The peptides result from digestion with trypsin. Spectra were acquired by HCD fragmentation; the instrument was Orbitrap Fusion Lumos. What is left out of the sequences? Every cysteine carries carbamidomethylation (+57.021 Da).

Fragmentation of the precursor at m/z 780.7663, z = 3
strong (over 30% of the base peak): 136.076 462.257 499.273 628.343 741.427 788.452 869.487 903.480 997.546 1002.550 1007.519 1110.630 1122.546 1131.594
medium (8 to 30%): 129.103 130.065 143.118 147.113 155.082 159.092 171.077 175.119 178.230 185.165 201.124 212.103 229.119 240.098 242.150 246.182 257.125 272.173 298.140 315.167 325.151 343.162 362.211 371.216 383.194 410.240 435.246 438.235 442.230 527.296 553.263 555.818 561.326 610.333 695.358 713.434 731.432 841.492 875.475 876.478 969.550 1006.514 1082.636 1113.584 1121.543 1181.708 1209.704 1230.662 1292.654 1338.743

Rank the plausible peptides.
RQIETLQQLVEVDGGIVSEVK
How sure: 99%

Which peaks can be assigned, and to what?
b8 at 997.55, y9 at 903.48, b6 at 741.43, b7 at 869.49, b5 at 628.34, y8 at 788.45, y10 at 1002.55, y4 at 462.26, b8²⁺ at 499.27, b9 at 1110.63, y11 at 1131.59, a8 at 969.55, y1-H2O at 129.10, b9²⁺ at 555.82, y5 at 561.33, a9 at 1082.64, VE-CO internal at 201.12, b4 at 527.30, y12 at 1230.66, VE internal at 229.12, QQ internal at 257.13, b5-H2O at 610.33, QI internal at 242.15, y1 at 147.11, a6 at 713.43, b6²⁺ at 371.22, b7²⁺ at 435.25, b6-H2O²⁺ at 362.21, DGGI internal at 343.16, y2 at 246.18, b11 at 1338.74, y7 at 731.43, a7 at 841.49, b10 at 1209.70, y11-H2O at 1113.58, a10 at 1181.71

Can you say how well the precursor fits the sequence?
That is an error of +3.2 ppm, since the calculated m/z is 780.7638.

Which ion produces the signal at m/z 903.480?
That's y9 at m/z 903.480, in other words the last 9 residues (DGGIVSEVK), charge 1+.

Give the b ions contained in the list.
b4, b5, b6, b7, b8, b9, b10 and b11.